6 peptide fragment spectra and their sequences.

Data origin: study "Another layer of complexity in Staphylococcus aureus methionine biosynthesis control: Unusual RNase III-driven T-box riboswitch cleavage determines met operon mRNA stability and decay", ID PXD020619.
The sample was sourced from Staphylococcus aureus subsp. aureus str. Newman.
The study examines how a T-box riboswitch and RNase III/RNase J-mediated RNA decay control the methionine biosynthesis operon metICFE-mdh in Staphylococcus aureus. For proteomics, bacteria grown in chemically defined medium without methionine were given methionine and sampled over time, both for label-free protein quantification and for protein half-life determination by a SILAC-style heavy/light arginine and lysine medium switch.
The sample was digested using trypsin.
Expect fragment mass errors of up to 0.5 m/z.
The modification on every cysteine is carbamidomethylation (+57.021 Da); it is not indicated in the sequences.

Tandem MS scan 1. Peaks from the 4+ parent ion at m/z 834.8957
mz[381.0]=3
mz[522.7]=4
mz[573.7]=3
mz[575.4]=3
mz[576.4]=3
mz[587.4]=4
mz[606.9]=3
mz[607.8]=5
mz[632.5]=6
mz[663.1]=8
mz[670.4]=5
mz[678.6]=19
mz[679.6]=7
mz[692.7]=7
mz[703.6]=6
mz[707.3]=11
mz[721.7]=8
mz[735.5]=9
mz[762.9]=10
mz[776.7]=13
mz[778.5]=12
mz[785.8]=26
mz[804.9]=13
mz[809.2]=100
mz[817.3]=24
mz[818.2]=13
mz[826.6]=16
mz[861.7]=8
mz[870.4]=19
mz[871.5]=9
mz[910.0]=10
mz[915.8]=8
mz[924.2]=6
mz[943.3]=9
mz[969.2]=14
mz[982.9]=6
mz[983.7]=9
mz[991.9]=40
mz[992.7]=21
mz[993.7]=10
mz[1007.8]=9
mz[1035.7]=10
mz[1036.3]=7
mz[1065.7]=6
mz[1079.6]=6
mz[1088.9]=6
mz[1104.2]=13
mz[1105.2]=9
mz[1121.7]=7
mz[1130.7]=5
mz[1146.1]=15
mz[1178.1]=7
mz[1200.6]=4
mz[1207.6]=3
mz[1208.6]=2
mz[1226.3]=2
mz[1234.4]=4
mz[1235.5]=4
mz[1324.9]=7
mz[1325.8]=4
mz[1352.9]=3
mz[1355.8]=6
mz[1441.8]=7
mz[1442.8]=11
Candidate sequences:
  VKQYGENSFVGHSQQEYPQFLYENVMSK (probable)
Assignments:
b17++ or b25+++: 991.9
b20+++: 785.8
y7: 870.4
y11++: 678.6
b19++: 1104.2
y6: 707.3
b16++: 910.0
y8: 983.7
y7 isotope: 871.5
y11: 1355.8
y9: 1130.7
b21++: 1234.4

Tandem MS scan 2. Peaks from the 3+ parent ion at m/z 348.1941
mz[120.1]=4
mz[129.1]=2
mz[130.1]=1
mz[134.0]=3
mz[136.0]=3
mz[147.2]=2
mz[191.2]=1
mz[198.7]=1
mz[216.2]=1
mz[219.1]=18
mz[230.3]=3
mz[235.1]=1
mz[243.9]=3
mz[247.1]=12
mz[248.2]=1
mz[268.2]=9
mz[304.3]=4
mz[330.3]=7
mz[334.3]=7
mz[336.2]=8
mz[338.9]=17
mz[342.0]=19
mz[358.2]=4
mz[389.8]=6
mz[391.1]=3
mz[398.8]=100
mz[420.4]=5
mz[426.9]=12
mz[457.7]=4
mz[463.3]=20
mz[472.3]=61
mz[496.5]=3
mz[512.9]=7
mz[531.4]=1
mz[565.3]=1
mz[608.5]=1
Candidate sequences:
  VFSTLHPNK (confident)
Assignments:
y7++: 398.8
y8++: 472.3
y8-H2O++: 463.3
a2: 219.1
b2: 247.1
y3: 358.2
imm(F): 120.1

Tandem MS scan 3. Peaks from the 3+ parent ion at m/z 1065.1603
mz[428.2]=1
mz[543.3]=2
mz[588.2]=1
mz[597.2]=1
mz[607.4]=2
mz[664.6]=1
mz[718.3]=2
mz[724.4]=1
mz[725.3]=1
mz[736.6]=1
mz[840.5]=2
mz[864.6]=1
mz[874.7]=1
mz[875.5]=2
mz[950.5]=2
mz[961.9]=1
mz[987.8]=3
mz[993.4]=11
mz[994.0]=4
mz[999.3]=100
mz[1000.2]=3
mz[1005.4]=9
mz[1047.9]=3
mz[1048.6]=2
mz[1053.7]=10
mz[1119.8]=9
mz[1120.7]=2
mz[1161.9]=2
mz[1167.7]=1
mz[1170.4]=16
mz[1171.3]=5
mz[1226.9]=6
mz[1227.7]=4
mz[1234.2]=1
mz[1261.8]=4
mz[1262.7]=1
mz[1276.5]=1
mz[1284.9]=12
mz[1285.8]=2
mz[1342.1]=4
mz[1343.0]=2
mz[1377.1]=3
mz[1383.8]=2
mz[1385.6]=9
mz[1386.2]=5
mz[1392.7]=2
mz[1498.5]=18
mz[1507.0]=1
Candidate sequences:
  QAPQSDDLTNDSNEDEIEQSLKEPVTYK (probable)
Assignments:
y26+++: 999.3
y20++: 1170.4
y18-H2O++: 1053.7
y17++: 1005.4
y19++: 1119.8
y24++: 1385.6
y21++: 1226.9
y5: 607.4

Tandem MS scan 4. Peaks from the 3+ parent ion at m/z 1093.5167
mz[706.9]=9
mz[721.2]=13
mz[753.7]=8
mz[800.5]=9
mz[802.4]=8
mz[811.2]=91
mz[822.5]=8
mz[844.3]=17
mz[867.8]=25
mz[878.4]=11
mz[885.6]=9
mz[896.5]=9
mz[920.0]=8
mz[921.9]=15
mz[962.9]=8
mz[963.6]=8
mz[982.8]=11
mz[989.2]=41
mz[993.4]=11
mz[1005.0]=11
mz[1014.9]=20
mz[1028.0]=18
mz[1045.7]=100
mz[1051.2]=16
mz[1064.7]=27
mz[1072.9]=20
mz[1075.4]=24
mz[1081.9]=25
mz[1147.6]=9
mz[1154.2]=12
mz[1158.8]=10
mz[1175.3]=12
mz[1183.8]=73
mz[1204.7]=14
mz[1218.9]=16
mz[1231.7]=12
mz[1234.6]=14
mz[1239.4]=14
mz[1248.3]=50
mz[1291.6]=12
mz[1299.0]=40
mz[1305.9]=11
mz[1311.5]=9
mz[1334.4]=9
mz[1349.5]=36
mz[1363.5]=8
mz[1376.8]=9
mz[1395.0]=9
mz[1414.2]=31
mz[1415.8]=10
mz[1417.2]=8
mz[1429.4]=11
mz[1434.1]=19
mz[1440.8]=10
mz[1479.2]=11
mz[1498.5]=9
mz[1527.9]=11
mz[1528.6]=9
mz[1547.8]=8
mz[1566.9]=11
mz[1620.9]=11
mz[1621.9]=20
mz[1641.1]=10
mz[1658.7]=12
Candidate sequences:
  AFSFETTEYILDQLPCWLTYTNAETHK (confident)
Assignments:
y17++: 1045.7
y13++: 811.2
y19++: 1183.8
y20++: 1248.3
y16++: 989.2
y21++: 1299.0
y22++: 1349.5
y14++: 867.8
b14: 1658.7
b26++: 1566.9
y13: 1620.9
b15++: 878.4
b19++: 1158.8
b25++: 1498.5
y7: 800.5
y8: 963.6
y11: 1363.5

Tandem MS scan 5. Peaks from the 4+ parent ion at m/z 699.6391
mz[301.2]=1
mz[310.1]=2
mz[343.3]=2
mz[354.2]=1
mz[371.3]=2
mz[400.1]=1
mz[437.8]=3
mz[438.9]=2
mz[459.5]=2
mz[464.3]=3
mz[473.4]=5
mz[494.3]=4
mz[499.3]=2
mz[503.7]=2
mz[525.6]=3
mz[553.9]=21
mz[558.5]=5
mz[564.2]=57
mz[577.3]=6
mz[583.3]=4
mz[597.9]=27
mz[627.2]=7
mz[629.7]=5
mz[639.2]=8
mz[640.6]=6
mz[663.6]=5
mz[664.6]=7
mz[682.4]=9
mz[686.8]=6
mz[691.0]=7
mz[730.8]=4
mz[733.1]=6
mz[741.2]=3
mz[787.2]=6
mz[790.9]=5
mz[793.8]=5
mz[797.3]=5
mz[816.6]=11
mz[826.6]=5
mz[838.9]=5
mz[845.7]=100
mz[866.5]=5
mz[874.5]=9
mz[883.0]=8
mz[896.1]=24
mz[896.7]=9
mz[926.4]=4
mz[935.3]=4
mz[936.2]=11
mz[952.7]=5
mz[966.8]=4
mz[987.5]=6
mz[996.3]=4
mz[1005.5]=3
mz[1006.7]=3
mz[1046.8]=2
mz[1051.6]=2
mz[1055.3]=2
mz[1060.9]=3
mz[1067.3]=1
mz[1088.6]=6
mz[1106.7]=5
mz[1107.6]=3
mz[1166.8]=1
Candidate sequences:
  MSIQDTESITPQQLINIRPVIASIK (probable)
Assignments:
y15++: 845.7
y15+++: 564.2
y16+++: 597.9
y16++: 896.1
b10++: 553.9
y22-H2O+++ or y22-NH3+++: 816.6
b8-H2O: 874.5
y13++: 733.1
b10: 1106.7
y8-NH3: 866.5
y17++: 952.7
y18++: 996.3
b10 isotope: 1107.6
y19++: 1060.9
b9: 1005.5

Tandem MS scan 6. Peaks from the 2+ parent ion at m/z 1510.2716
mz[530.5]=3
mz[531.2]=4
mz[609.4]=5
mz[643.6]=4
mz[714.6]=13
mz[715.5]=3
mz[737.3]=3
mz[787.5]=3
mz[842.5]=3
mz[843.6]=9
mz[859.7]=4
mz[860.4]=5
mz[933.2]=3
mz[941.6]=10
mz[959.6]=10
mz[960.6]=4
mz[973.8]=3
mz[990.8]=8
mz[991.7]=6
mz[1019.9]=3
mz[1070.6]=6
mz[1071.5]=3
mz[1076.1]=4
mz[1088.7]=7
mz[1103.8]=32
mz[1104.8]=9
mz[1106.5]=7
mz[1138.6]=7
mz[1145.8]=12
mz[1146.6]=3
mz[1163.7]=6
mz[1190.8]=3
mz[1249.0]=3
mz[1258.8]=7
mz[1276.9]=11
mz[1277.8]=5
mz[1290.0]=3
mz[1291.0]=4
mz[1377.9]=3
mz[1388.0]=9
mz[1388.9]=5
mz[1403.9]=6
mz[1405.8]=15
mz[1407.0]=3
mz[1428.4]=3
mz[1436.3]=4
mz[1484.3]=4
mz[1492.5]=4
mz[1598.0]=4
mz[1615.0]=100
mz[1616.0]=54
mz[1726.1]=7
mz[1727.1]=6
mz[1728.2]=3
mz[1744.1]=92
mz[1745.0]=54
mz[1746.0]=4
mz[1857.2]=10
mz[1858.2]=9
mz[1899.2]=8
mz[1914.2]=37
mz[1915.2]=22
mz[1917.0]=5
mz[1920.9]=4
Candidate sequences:
  SGSIELSDAVFGIEPNNSVLFEAINLQR (confident)
Assignments:
y14: 1615.0
y15: 1744.1
y15 isotope: 1745.0
y14 isotope: 1616.0
y17: 1914.2
y9: 1103.8
y17 isotope: 1915.2
b14: 1405.8
y6: 714.6
b12-H2O: 1145.8
b13: 1276.9
b10: 959.6
y16: 1857.2
b10-H2O: 941.6
y16 isotope: 1858.2
y7: 843.6
y9 isotope: 1104.8
b14-H2O: 1388.0
y8: 990.8
b19-H2O: 1899.2
b11: 1106.5
b13-H2O: 1258.8
y15-H2O: 1726.1
b11-H2O: 1088.7
y8 isotope: 991.7
b12: 1163.7
y12: 1403.9
b13 isotope: 1277.8
b19: 1917.0
b14-H2O isotope: 1388.9
b9: 860.4
y5: 643.6
y14-NH3: 1598.0
b10 isotope: 960.6
b12-H2O isotope: 1146.6
b9-H2O: 842.5
y11: 1290.0
y6 isotope: 715.5
a14: 1377.9
b14 isotope: 1407.0
y4: 530.5